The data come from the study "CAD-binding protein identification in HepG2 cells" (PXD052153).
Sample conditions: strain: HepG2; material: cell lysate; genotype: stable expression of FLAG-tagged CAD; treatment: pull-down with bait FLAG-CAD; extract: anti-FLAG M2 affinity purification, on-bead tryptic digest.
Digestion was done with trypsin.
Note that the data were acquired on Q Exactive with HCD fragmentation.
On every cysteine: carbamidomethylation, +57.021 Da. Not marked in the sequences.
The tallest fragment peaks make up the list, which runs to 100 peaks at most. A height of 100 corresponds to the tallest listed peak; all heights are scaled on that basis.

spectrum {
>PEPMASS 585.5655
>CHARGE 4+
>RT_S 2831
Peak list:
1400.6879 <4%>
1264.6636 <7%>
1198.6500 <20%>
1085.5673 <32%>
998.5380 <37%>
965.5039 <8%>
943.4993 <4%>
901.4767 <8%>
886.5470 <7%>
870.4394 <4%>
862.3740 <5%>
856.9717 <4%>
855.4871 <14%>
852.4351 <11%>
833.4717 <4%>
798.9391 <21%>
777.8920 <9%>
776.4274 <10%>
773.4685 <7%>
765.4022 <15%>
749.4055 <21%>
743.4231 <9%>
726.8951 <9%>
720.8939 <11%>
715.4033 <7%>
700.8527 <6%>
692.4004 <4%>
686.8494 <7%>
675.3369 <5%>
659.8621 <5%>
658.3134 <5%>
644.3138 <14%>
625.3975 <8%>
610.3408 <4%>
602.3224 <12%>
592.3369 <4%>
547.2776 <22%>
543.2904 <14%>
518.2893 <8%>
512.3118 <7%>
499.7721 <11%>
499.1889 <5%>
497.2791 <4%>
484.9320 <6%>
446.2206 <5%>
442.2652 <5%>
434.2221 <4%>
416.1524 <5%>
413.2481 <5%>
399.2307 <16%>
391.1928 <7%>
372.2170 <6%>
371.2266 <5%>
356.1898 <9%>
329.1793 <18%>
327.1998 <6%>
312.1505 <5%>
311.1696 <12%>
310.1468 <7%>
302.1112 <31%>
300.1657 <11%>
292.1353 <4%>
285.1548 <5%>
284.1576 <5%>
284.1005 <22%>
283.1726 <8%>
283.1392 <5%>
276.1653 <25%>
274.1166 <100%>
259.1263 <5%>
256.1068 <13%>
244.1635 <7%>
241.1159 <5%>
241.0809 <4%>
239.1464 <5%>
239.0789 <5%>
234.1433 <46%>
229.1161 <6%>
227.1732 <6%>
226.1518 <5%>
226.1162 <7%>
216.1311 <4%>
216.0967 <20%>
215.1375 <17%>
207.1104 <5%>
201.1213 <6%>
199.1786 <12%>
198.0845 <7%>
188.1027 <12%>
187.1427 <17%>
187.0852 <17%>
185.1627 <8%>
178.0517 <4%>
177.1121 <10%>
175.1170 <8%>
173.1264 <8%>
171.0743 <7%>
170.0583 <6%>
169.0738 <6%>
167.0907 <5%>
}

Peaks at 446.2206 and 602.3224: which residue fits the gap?
The separation is 156.1018, consistent with arginine (R) at residue mass 156.1011.

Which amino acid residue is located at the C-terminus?
It is lysine (K).

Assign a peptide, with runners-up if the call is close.
DWNTLIVGK(glut)LSPWIRPDSK
Match confidence: high, 90%

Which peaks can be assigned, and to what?
a2	274.1166
y2	234.1433
y8	998.5380
y9	1085.5673
b2	302.1112
b2-H2O	284.1005
y12++	749.4055
y13++	798.9391
int NT	216.0967
y10	1198.6500
int NTL	329.1793
int TL-CO	187.1427
int TL	215.1375
int PWIRPD	765.4022
y9++	543.2904
y14++	855.4871
y5	602.3224
int NTL-H2O	311.1696
int NT-CO	188.1027
int LI-CO	199.1786
y8++	499.7721
y11++	720.8939
y7	901.4767
int LS-CO	173.1264
y6	715.4033
int NT-H2O	198.0845
int LS	201.1213
int LI	227.1732
y4	446.2206
b3	416.1524
int NTLI	442.2652
b4-H2O	499.1889
y2-H2O	216.1311